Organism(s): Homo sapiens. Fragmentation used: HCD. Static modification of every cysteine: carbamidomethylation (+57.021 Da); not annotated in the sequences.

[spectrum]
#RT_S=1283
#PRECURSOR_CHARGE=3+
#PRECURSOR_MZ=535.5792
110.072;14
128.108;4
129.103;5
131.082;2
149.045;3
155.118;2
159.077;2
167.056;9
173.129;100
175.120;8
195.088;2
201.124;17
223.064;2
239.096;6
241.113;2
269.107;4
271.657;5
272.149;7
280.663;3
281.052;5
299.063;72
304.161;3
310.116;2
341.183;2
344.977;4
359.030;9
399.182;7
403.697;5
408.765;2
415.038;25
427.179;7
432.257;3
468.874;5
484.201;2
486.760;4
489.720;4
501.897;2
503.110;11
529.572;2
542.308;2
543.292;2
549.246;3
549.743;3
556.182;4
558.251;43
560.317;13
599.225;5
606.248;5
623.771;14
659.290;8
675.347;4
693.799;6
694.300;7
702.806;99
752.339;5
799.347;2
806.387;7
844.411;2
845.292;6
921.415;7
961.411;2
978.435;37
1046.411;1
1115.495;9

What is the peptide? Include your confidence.
TVSAMHGDMDQKER (0.99)

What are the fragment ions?
y1: 175.120
y2: 304.161
y3: 432.257
y4: 560.317
y4++: 280.663
y5: 675.347
y6: 806.387
y6++: 403.697
y7: 921.415
y8: 978.435
y8++: 489.720
y9: 1115.495
y9++: 558.251
y10++: 623.771
y11++: 659.290
y12++: 702.806
y12+++: 468.874
y13++: 752.339
y13+++: 501.897
b2: 201.124
b8: 799.347
y4-H2O: 542.308
y4-NH3: 543.292
y4-H2O++: 271.657
y4-NH3++: 272.149
y8-NH3: 961.411
y9-H2O++: 549.246
y12-H2O++: 693.799
b4-H2O: 341.183
a2: 173.129
prec-H2O+++: 529.572
SA-CO internal: 131.082
SA internal: 159.077
HG internal: 195.088
MH-CO internal: 241.113
MH internal: 269.107
HGD internal: 310.116
SAMH internal: 427.179
H immonium: 110.072
y9-H2O++ 13C: 549.743
y12-H2O++ 13C: 694.300